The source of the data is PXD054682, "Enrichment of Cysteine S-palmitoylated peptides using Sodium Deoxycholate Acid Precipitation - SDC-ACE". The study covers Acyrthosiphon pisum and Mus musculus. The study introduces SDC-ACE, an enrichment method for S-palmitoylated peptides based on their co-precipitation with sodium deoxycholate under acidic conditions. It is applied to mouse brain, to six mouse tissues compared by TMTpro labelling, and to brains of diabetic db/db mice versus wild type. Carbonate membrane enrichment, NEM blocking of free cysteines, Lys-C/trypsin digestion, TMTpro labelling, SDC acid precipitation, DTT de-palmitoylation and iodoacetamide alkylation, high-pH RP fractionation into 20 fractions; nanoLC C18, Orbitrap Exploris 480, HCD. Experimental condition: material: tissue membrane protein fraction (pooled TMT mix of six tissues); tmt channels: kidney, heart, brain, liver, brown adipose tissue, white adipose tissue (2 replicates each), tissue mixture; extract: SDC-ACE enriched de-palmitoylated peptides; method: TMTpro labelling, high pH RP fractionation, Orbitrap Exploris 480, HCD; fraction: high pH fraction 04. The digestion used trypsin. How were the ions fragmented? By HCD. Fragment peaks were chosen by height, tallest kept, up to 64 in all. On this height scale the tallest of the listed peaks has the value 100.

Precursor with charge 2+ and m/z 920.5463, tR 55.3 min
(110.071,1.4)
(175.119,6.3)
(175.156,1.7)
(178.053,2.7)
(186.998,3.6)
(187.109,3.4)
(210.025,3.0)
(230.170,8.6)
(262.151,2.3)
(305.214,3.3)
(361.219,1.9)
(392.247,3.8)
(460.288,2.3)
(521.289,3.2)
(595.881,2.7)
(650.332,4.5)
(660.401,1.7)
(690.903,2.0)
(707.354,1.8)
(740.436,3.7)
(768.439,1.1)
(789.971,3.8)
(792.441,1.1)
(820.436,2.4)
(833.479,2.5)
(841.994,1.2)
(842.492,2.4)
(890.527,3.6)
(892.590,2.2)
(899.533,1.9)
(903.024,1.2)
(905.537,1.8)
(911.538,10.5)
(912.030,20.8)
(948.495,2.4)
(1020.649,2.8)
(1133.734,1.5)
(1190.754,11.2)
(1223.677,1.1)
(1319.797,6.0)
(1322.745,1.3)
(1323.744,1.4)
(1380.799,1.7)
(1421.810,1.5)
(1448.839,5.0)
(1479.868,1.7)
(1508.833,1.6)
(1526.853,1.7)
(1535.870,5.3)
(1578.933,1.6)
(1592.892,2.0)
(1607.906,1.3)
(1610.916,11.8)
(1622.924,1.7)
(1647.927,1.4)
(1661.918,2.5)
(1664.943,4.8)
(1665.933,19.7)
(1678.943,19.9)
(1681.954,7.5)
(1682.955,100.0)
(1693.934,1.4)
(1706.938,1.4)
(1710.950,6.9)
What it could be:
#1 [TMTpro]-SEEGLQK[TMTpro]VVSR, near certain
Molecular formula: C67[13C]14H140N18[15N]4O25
Calculated mass: 1839.0711 Da
Mass error: +3.8 ppm
Share of listed intensity explained: 33%
Backbone bonds with an ion: 10 of 10
From protein: 11-beta-hydroxysteroid dehydrogenase 1 (Hsd11b1, P50172)
Residues the ladder does not order: none
Peak assignments:
175.12: y1
262.15: y2
305.21: tag ion
361.22: y3
392.25: b1
460.29: y4
521.29: b2
595.88: y8^2
650.33: b3
660.40: y9^2
690.90: b7^2
707.35: b4
740.44: b8^2
789.97: b9^2
792.44: a5
820.44: b5
833.48: b10^2
892.59: y5
911.54: p-H2O^2
912.03: p-NH3^2
948.50: b6
1020.65: y6
1133.73: y7
1190.75: y8
1319.80: y9
1380.80: b7
1448.84: y10
1479.87: b8
1578.93: b9